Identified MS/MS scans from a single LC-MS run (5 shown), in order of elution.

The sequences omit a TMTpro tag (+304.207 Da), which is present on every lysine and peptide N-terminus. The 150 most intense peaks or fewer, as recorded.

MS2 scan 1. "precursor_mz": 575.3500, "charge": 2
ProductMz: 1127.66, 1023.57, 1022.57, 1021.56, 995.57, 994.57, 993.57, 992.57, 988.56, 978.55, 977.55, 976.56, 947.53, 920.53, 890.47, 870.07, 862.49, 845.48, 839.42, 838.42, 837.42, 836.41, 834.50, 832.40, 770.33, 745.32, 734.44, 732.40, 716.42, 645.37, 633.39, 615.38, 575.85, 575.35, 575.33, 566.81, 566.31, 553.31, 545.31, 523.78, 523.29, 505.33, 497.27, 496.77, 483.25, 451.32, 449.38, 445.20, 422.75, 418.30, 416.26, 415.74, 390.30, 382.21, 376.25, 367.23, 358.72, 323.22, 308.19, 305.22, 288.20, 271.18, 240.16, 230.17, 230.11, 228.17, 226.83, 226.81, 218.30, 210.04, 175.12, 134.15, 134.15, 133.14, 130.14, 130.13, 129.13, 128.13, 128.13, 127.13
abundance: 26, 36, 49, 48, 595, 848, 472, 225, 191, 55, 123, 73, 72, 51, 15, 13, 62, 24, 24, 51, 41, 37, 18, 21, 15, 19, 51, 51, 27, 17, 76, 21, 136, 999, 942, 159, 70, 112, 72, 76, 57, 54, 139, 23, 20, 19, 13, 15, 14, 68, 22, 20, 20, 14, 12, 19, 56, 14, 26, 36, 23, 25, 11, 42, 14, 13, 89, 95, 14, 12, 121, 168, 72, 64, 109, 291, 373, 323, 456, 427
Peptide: LSQTQLR (firm, 99%)
Modified residues: only the fixed ones; Elemental formula: C43[13C]7H89N13[15N]2O15; Intensity explained: 44%; Backbone bonds with an ion: 6 of 6; Precursor neutral mass: 1148.685 Da; Order not fixed by the main ion series: none
Fragment annotation:
127.13 → reporter ion
128.13 → reporter ion
128.13 → reporter ion
129.13 → reporter ion
130.13 → reporter ion
130.14 → reporter ion
133.14 → reporter ion
134.15 → reporter ion
134.15 → reporter ion
175.12 → y1
271.18 → y2-NH3
288.20 → y2
305.22 → tag ion
390.30 → a1
416.26 → y3
418.30 → b1
505.33 → b2
575.35 → p^2
575.85 → p^2 13C
615.38 → b3-H2O
633.39 → b3
645.37 → y5
716.42 → b4-H2O
732.40 → y6
734.44 → b4
834.50 → a5
862.49 → b5

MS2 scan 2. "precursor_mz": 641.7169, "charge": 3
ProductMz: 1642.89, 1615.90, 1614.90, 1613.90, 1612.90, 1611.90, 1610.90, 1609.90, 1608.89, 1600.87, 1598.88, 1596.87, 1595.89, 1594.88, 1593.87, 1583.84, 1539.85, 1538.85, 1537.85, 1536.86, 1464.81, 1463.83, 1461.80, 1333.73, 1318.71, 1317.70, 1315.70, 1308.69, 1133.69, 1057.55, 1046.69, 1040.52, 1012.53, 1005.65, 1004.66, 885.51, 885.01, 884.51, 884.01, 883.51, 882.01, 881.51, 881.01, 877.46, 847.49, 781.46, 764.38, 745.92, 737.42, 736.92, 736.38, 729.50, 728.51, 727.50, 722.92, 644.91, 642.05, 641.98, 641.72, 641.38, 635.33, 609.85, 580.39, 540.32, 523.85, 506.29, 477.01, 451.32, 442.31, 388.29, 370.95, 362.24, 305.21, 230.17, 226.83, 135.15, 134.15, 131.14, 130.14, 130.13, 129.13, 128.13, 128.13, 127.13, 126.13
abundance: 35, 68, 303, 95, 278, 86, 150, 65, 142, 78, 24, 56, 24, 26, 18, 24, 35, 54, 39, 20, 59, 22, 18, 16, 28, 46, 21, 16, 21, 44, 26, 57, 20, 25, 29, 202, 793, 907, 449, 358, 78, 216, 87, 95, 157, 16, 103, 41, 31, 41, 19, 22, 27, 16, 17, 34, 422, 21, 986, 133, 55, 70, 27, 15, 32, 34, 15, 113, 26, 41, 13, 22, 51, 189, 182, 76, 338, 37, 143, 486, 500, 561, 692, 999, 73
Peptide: GGSEELYKK (good, 90%)
Modified residues: only the fixed ones; Elemental formula: C68[13C]21H146N14[15N]6O25; Intensity explained: 50%; Backbone bonds with an ion: 7 of 8; Precursor neutral mass: 1922.129 Da; Order not fixed by the main ion series: G2-S3
Fragment annotation:
126.13 → reporter ion
127.13 → reporter ion
128.13 → reporter ion
128.13 → reporter ion
129.13 → reporter ion
130.13 → reporter ion
130.14 → reporter ion
131.14 → reporter ion
134.15 → reporter ion
135.15 → reporter ion
305.21 → tag ion
362.24 → b1
442.31 → y2^2
451.32 → y1
506.29 → b3
523.85 → y3^2
580.39 → y4^2
635.33 → b4
641.72 → p^3
642.05 → p^3 13C
644.91 → y5^2
736.38 → a5
736.92 → b8^2
737.42 → b8^2 13C
764.38 → b5
781.46 → y8^2
877.46 → b6
1012.53 → a7
1040.52 → b7
1046.69 → y3

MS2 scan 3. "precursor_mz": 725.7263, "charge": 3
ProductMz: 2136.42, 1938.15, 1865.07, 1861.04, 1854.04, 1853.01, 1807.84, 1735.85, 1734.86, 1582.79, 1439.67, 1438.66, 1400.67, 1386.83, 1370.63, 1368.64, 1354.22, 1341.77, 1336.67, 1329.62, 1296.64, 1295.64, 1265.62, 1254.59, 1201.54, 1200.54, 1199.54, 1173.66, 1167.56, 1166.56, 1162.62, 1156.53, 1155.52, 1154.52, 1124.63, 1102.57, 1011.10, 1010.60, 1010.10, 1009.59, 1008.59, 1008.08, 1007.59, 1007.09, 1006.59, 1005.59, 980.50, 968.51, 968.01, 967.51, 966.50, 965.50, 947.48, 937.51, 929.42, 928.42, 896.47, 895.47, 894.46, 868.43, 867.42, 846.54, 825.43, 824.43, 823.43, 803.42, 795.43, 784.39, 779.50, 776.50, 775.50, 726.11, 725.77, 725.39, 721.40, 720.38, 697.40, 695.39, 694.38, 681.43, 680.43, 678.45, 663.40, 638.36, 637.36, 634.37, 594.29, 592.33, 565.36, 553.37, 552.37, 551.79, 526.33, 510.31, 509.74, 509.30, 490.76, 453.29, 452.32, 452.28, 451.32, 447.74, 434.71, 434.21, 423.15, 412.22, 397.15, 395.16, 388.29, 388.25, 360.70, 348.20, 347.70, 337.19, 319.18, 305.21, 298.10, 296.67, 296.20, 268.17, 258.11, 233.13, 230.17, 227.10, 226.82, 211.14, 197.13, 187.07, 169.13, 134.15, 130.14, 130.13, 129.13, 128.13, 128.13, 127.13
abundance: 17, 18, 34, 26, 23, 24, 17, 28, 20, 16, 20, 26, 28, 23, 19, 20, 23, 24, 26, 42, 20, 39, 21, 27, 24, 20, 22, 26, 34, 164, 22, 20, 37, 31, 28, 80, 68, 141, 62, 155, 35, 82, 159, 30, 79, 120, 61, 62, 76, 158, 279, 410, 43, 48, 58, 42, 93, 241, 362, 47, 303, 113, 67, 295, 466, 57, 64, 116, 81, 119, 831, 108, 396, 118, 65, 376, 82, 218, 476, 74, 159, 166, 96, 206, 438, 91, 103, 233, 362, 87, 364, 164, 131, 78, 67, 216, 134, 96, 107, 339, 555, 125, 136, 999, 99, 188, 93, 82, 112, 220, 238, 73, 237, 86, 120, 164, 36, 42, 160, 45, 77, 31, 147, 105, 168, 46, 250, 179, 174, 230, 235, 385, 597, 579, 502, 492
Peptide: SAEQM[+15.9949]LADYAPLNK (firm, 99%)
Modified residues: oxidation on M5; Elemental formula: C83[13C]14H157N19[15N]4O30S; Intensity explained: 37%; Backbone bonds with an ion: 11 of 13; Precursor neutral mass: 2174.157 Da; Order not fixed by the main ion series: S1-E3
Fragment annotation:
127.13 → reporter ion
128.13 → reporter ion
128.13 → reporter ion
129.13 → reporter ion
130.13 → reporter ion
130.14 → reporter ion
134.15 → reporter ion
305.21 → tag ion
388.25 → y4^2
451.32 → y1
452.32 → y1 13C
565.36 → y2
592.33 → b3
678.45 → y3
720.38 → b4
775.50 → y4
776.50 → y4 13C
803.42 → b5-CH4SO
846.54 → y5
867.42 → b5
980.50 → b6
1009.59 → y6
1010.60 → y6 13C
1102.57 → b8-CH4SO
1124.63 → y7
1166.56 → b8
1167.56 → b8 13C
1265.62 → b9-CH4SO
1329.62 → b9
1336.67 → b10-CH4SO
1400.67 → b10

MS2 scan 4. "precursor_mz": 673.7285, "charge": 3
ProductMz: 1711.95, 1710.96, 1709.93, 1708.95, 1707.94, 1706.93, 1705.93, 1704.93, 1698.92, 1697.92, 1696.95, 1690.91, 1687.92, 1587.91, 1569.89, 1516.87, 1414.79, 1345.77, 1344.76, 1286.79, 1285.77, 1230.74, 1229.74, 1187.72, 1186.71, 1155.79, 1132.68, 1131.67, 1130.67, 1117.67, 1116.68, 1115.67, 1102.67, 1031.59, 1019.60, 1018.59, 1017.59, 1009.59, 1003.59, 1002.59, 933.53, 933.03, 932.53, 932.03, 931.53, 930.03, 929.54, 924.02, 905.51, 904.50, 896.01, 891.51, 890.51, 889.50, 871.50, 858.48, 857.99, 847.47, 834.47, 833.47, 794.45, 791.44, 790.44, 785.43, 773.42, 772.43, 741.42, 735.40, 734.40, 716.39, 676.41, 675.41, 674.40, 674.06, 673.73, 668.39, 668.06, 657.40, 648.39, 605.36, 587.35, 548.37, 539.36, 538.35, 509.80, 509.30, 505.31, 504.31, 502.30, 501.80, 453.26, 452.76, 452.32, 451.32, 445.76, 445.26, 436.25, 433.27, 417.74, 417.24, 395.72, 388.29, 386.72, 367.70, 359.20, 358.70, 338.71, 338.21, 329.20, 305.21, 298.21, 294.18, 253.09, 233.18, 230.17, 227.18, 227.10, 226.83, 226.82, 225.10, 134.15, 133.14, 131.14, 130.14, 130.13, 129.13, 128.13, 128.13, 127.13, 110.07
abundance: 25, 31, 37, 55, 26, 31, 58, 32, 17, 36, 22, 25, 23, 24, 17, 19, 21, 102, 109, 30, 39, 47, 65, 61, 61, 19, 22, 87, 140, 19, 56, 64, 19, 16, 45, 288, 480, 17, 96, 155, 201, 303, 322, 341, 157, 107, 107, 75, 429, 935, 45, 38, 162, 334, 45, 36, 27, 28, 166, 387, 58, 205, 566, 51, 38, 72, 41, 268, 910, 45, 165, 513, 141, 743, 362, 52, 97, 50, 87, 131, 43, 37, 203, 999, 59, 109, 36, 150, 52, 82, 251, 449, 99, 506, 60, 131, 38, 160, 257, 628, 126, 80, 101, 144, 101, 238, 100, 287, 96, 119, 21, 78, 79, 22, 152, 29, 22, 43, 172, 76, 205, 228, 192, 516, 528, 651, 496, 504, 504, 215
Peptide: QATEVALLVDHSK (firm, 99%)
Modified residues: only the fixed ones; Elemental formula: C77[13C]14H153N19[15N]4O27; Intensity explained: 76%; Backbone bonds with an ion: 12 of 12; Precursor neutral mass: 2018.164 Da; Order not fixed by the main ion series: none
Fragment annotation:
110.07 → imm H
127.13 → reporter ion
128.13 → reporter ion
128.13 → reporter ion
129.13 → reporter ion
130.13 → reporter ion
130.14 → reporter ion
131.14 → reporter ion
133.14 → reporter ion
134.15 → reporter ion
225.10 → internal HS
227.18 → internal LL
253.09 → internal DH
298.21 → internal ALL
305.21 → tag ion
329.20 → y3-H2O^2
338.21 → y3^2
338.71 → y3^2 13C
386.72 → y4-H2O^2
395.72 → y4^2
433.27 → b1
436.25 → y5-H2O^2
445.26 → y5^2
445.76 → y5^2 13C
451.32 → y1
452.32 → y1 13C
501.80 → y6^2
502.30 → y6^2 13C
504.31 → b2
505.31 → b2 13C
538.35 → y2
539.36 → y2 13C
587.35 → b3-H2O
605.36 → b3
657.40 → y3-H2O
668.06 → p-NH3^3
668.39 → p-NH3^3 13C
673.73 → p^3
674.06 → p^3 13C
674.40 → p^3 13C2
675.41 → y3
676.41 → y3 13C
716.39 → b4-H2O
734.40 → b4
735.40 → b4 13C
741.42 → b11^2
772.43 → y4-H2O
773.42 → y4-H2O 13C
790.44 → y4
791.44 → y4 13C
833.47 → b5
834.47 → b5 13C
871.50 → y5-H2O
889.50 → y5
890.51 → y5 13C
891.51 → y5 13C2
904.50 → b6
905.51 → b6 13C
1002.59 → y6
1003.59 → y6 13C
1017.59 → b7
1018.59 → b7 13C
1019.60 → b7 13C2
1102.67 → a8
1115.67 → y7
1116.68 → y7 13C
1117.67 → y7 13C2
1130.67 → b8
1131.67 → b8 13C
1132.68 → b8 13C2
1186.71 → y8
1187.72 → y8 13C
1229.74 → b9
1230.74 → b9 13C
1285.77 → y9
1286.79 → y9 13C
1344.76 → b10
1345.77 → b10 13C
1569.89 → y12-NH3

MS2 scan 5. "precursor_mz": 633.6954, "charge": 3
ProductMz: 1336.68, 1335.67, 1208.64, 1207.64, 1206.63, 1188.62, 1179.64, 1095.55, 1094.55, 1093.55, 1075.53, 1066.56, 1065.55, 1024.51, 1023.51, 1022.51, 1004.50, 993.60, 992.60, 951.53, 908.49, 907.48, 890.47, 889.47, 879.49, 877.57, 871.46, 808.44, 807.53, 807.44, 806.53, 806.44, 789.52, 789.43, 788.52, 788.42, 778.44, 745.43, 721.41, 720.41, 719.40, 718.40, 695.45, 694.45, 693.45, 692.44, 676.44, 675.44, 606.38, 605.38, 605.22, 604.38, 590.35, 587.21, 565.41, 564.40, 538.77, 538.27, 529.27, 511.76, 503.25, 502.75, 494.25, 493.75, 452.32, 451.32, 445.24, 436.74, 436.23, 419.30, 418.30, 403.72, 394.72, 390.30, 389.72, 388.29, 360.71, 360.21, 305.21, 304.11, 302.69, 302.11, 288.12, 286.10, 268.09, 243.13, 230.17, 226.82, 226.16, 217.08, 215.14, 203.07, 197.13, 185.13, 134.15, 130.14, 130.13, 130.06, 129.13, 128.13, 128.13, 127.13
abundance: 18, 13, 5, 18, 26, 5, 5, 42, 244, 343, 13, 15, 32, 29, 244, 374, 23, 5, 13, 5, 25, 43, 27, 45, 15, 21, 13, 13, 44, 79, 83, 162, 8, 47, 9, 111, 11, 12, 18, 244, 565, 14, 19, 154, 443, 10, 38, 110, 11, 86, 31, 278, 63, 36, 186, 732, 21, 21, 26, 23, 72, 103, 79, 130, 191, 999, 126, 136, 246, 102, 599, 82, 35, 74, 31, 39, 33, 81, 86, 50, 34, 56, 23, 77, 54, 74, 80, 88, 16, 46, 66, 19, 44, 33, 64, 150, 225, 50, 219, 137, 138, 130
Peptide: IWDSTDALELK (firm, 99%)
Modified residues: only the fixed ones; Elemental formula: C74[13C]14H141N15[15N]4O26; Intensity explained: 83%; Backbone bonds with an ion: 10 of 10; Precursor neutral mass: 1898.064 Da; Order not fixed by the main ion series: none
Fragment annotation:
127.13 → reporter ion
128.13 → reporter ion
128.13 → reporter ion
129.13 → reporter ion
130.13 → reporter ion
130.14 → reporter ion
134.15 → reporter ion
185.13 → internal AL
203.07 → internal DS
215.14 → internal LE-CO
217.08 → internal TD
226.16 → y1^2
243.13 → internal LE
286.10 → internal DST-H2O
288.12 → internal TDA
302.11 → internal WD
304.11 → internal DST
305.21 → tag ion
390.30 → a1
418.30 → b1
419.30 → b1 13C
451.32 → y1
452.32 → y1 13C
564.40 → y2
565.41 → y2 13C
604.38 → b2
605.38 → b2 13C
606.38 → b2 13C2
675.44 → y3-H2O
676.44 → y3-H2O 13C
693.45 → y3
694.45 → y3 13C
695.45 → y3 13C2
719.40 → b3
720.41 → b3 13C
721.41 → b3 13C2
778.44 → a4
788.42 → b4-H2O
788.52 → y4-H2O
789.43 → b4-H2O 13C
789.52 → y4-H2O 13C
806.44 → b4
806.53 → y4
807.44 → b4 13C
807.53 → y4 13C
808.44 → b4 13C2
877.57 → y5
879.49 → a5
889.47 → b5-H2O
890.47 → b5-H2O 13C
907.48 → b5
908.49 → b5 13C
992.60 → y6
993.60 → y6 13C
1004.50 → b6-H2O
1022.51 → b6
1023.51 → b6 13C
1024.51 → b6 13C2
1065.55 → a7
1066.56 → a7 13C
1075.53 → b7-H2O
1093.55 → b7
1094.55 → b7 13C
1095.55 → b7 13C2
1188.62 → b8-H2O
1206.63 → b8
1207.64 → b8 13C
1208.64 → b8 13C2
1335.67 → b9
1336.68 → b9 13C

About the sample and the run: Digestion of the proteins employed trypsin. Mass spectrometer: Orbitrap Fusion Lumos.